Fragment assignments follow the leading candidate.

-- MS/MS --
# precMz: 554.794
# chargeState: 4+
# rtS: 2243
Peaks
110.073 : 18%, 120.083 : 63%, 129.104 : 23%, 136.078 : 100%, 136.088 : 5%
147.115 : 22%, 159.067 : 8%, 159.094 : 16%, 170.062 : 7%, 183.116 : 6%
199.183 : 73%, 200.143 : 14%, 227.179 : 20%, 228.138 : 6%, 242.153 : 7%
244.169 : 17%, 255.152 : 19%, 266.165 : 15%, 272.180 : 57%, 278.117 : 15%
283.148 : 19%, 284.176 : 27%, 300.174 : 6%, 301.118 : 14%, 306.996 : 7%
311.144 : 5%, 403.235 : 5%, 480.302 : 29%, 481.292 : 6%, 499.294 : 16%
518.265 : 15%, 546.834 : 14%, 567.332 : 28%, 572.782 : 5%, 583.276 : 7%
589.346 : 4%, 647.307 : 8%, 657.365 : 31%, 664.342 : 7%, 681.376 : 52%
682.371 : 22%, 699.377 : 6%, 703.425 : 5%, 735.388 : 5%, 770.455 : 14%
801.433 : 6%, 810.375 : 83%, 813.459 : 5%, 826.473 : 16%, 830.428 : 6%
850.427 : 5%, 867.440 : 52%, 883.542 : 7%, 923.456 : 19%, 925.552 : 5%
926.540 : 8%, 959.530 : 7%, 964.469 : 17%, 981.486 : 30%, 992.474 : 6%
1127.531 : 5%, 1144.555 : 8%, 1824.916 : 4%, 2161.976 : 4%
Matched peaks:
Y immonium	136.078
a2	199.183
F immonium	120.083
y8	867.440
y6	681.376
y9	981.486
y4	480.302
y5	567.332
y2	284.176
y1-H2O	129.104
y1	147.115
b2	227.179
internal FY-CO	283.148
H immonium	110.073
y9-NH3	964.469
internal LQEK	499.294
b7	826.473
internal YN	278.117
y2-H2O	266.165
internal NGE	301.118
y10	1144.555
y6-NH3	664.342
internal LQ	242.153
y8-NH3	850.427
b8	925.552
y10-NH3	1127.531
internal FY	311.144
y10^2	572.782
Leading candidate: ILQEKVDVFYNGENSPVHK
Confidence in the match: 99%
PTMs: none; Chemical formula: C100H154N26O31; Organism: Homo sapiens; Measured neutral mass: 2215.147 Da; Stretches of unproven order: Q3-D7, G12-E13, P16-V17

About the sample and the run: Sample species: Homo sapiens. The digestion used trypsin. Peptides were fragmented with HCD.